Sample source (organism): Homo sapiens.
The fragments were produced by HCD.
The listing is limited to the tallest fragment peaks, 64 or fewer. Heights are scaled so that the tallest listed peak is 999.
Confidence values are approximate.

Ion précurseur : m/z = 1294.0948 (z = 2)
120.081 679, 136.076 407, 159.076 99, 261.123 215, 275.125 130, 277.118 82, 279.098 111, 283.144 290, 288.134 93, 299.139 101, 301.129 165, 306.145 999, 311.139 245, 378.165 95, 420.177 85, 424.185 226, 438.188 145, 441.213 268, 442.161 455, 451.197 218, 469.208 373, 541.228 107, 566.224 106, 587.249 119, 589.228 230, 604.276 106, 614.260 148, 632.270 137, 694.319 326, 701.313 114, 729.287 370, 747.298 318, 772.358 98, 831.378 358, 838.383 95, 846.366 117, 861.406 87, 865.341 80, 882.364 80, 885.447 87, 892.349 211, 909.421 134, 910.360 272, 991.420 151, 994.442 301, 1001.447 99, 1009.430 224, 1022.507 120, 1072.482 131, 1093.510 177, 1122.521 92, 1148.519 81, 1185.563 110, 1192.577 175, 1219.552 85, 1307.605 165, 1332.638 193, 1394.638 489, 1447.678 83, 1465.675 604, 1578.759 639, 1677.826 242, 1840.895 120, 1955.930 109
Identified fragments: 694.319 -> y5+; 831.378 -> y6+ +H; 994.442 -> y7+ +Y; 1093.510 -> y8+ +V; 1192.577 -> y9+ +V; 1307.605 -> y10+ +D; 1394.638 -> y11+ +S; 1465.675 -> y12+ +A; 1578.759 -> y13+ +L; 1677.826 -> y14+ +V; 1840.895 -> y15+ +Y; 1955.930 -> y16+ +D; 159.076 -> b2+ +SA; 306.145 -> b3+ +F; 469.208 -> b4+ +Y; 632.270 -> b5+ +Y; 747.298 -> b6+ +D; 910.360 -> b7+ +Y; 1009.430 -> b8+ +V; 1122.521 -> b9+ +L; 288.134 -> b3-H2O+; 451.197 -> b4-H2O+; 614.260 -> b5-H2O+; 729.287 -> b6-H2O+; 892.349 -> b7-H2O+; 991.420 -> b8-H2O+; 441.213 -> a4+; 604.276 -> a5+; 882.364 -> a7+; 275.125 -> internal HH; 279.098 -> internal YD; 283.144 -> internal FY-CO; 301.129 -> internal YH; 311.139 -> internal FY; 378.165 -> internal DYV; 438.188 -> internal YHH; 442.161 -> internal YYD; 541.228 -> internal YDYV; 589.228 -> internal FYYD; 120.081 -> imm. F; 136.076 -> imm. Y
Proposed peptide: SAFYYDYVLASDVVYHHYFLD (confidence 99%)
PTMs: none; Elemental formula: C126H163N25O35; Monoisotopic mass: 2586.1743 Da; Mass error: +0.3 ppm; Explained intensity: 80%; Cleavages seen: 15 of 20; Order not fixed by the main ion series: S1-A2, H17-D21